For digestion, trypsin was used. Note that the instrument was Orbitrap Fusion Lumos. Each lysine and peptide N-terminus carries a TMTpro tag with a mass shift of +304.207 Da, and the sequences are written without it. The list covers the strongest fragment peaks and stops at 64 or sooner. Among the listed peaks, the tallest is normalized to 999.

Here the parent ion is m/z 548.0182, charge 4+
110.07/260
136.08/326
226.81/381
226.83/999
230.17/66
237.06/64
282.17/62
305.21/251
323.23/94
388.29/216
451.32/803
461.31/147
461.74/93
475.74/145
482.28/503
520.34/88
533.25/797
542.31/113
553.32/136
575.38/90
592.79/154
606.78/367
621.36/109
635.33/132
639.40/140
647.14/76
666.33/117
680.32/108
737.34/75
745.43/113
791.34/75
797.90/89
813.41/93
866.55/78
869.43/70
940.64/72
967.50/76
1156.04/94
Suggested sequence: Q(-nh3)SYFHDFFNYAGIHR
ID confidence: 70%
Other possibilities: something else, 30%
Precursor neutral mass: 2188.044 Da
Fragment assignments: immonium H at 110.07, immonium Y at 136.08, whole tag at 305.21, b5++ at 475.74, y4 at 482.28, b6++ at 533.25, y5 at 553.32, b7++ at 606.78, b3 at 666.33, b8++ at 680.32, b9++ at 737.34, b4 at 813.41